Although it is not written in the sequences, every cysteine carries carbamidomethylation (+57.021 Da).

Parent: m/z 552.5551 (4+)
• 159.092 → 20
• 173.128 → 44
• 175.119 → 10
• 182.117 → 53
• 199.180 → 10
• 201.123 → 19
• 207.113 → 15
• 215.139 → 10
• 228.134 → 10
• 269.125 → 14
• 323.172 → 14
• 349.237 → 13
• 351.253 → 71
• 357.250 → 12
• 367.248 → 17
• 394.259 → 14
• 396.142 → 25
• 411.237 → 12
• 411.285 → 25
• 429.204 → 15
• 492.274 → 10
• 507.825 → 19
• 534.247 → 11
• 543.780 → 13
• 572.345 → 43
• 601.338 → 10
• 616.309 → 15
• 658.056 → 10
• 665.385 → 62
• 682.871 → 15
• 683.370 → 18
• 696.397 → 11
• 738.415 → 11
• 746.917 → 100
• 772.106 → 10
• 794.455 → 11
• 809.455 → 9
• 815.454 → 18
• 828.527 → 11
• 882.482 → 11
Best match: LSFPNGVYWELLSERRLK (90%)
Elemental formula: C103H159N27O27; Calculated monoisotopic mass: 2206.1899 Da; Precursor error: +0.6 ppm; Intensity explained: 40%; Cleavages seen: 6 of 17; Source protein: LD30155p (lost, Q9VN21); Position in protein: 242-259; Taxon: Drosophila melanogaster; Neutral mass: 2206.191 Da
Matched peaks:
y8++ 507.825
y9++ 572.345
y10++ 665.385
y11++ 746.917
b2+ 201.123
b6+ 616.309
a2+ 173.128
int(PNG) 269.125
imm. W 159.092

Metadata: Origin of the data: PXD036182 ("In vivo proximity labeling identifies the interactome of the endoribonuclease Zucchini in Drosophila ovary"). The material is from Drosophila melanogaster. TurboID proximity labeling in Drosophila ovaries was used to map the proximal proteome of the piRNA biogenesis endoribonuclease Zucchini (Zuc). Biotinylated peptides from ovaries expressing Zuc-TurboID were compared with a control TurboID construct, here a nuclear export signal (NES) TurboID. Conditions of this sample: material: ovary; genotype: transgenic Zucchini-TurboID; treatment: bait: Zucchini-TurboID; extract: streptavidin-enriched biotinylated peptides. Protease: trypsin. For these measurements the instrument was Orbitrap Eclipse and fragmentation was done by HCD.